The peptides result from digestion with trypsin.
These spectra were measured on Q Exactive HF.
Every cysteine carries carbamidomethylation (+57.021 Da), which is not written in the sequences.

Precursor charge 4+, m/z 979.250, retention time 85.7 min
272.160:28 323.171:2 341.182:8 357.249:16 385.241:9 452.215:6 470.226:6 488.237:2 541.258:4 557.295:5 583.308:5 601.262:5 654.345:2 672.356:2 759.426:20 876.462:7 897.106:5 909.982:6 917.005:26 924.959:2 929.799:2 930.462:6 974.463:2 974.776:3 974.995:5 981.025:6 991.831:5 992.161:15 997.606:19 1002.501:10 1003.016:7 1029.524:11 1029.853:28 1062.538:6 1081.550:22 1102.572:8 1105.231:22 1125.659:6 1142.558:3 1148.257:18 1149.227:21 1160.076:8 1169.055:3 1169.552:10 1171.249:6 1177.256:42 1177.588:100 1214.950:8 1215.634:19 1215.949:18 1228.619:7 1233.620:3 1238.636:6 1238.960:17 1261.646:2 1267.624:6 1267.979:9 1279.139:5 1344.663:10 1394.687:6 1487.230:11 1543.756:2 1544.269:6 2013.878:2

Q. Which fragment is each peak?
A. 997.606 y9; 1125.659 y10; 759.426 y14(2+); 909.982 y17(2+); 1002.501 y19(2+); 1102.572 y21(2+); 1160.076 y22(2+); 1228.619 y23(2+); 1279.139 y24(2+); 1344.663 y25(2+); 929.799 y26(3+); 1487.230 y27(2+); 991.831 y27(3+); 1543.756 y28(2+); 1029.524 y28(3+); 1062.538 y29(3+); 1081.550 y30(3+); 1105.231 y31(3+); 1148.257 y32(3+); 1177.256 y33(3+); 1214.950 y34(3+); 1238.636 y35(3+); 1267.624 y36(3+); 272.160 b3; 385.241 b4; 672.356 b7; 930.462 b27(3+); 583.308 b6-18; 654.345 b7-18; 357.249 a4; 974.995 parent-17(4+); 992.161 y27(3+) isotope; 1029.853 y28(3+) isotope; 1177.588 y33(3+) isotope; 1238.960 y35(3+) isotope; 1544.269 y28(2+) isotope

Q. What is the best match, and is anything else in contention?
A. LSALSEAGVIWVMTHDSIGQGEDGPTHQPIEVLASLR
Estimated confidence: 99%

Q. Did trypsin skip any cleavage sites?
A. No missed sites.

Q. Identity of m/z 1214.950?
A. For m/z 1214.950, the assignment is y34(3+): the last 34 residues (LSEAGVIWVMTHDSIGQGEDGPTHQPIEVLASLR), charge 3+.

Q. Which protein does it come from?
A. Transketolase (tktA, P73282), residues 453 to 489.

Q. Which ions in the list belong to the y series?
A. y9, y10, y14, y17, y19, y21, y22, y23, y24, y25, y26, y27, y28, y29, y30, y31, y32, y33, y34, y35 and y36.